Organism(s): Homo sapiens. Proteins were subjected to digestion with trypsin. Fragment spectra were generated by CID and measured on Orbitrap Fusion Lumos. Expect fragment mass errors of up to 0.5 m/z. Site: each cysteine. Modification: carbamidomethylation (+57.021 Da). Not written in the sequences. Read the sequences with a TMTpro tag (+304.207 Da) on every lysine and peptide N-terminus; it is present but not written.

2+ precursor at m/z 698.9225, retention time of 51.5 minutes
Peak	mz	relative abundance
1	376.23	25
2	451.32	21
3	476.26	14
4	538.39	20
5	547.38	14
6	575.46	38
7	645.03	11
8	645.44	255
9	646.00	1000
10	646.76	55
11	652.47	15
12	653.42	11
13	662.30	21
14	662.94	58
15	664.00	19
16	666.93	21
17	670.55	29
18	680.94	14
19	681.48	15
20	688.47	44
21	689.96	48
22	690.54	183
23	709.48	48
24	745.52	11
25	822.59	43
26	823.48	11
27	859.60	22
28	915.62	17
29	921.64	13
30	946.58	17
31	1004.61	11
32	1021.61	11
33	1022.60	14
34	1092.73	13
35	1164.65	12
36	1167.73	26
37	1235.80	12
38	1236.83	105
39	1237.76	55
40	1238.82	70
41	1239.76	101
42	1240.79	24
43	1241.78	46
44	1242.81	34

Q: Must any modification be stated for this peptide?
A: Nope.

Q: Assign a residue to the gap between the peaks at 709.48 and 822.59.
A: Spacing 113.11 -> leucine or isoleucine (L/I), residue mass 113.08.

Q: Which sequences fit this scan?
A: GNVLGNSK (very high)

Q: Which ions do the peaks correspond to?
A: y1 at 451.32, y2 at 538.39, b3 at 575.46, y3 at 652.47, b4-H2O at 670.55, b4 at 688.47, precursor-H2O^2 at 689.96, y4 at 709.48, b5 at 745.52, y5 at 822.59, y5 isotope at 823.48, b6 at 859.60, b7 at 946.58

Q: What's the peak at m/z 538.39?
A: The ion y2 accounts for m/z 538.39: the last 2 residues (SK), charge 1+.

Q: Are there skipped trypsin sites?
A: Missed cleavages: none.

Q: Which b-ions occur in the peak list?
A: b3, b4, b5, b6 and b7.